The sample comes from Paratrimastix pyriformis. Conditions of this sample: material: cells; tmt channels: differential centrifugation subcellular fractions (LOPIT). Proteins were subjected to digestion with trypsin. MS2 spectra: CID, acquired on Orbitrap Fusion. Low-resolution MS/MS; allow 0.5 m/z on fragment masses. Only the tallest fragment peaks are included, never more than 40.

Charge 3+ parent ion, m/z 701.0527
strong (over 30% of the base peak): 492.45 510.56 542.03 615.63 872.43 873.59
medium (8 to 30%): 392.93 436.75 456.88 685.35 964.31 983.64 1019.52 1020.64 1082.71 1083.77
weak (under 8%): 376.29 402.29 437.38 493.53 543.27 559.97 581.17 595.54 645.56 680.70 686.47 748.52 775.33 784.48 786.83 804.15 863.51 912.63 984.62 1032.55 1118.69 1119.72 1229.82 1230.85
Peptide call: [+229.1629]-NLLDVQAVFPNMQNIR
Confidence in the match: 99%
Also possible: none found
Modified residues: a TMT 6/10/11-plex tag on the N-terminus
Calculated mass: 2100.1353 Da
Precursor mass error: +0.5 ppm
Share of listed intensity explained: 86%
Backbone bonds with an ion: 9 of 15
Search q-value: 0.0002
Protein match: RhoGEF domain (PAPYR_6273, A0ABQ8UHZ3)
Location: 445-460
Taxon: Paratrimastix pyriformis
Neutral mass: 2100.136 Da
Peaks accounted for: {"b5++": 392.93, "y3": 402.29, "y7++": 436.75, "b6++": 456.88, "b7++": 492.45, "y8++": 510.56, "b8++": 542.03, "y9++": 559.97, "y10++": 595.54, "b9++": 615.63, "b4": 685.35, "b4 isotope": 686.47, "y6": 775.33, "b5": 784.48, "y7": 872.43, "y7 isotope": 873.59, "b6": 912.63, "b15++": 964.31, "b7": 983.64, "b7 isotope": 984.62, "y8": 1019.52, "b8": 1082.71, "b8 isotope": 1083.77, "y9": 1118.69, "b9": 1229.82, "b9 isotope": 1230.85}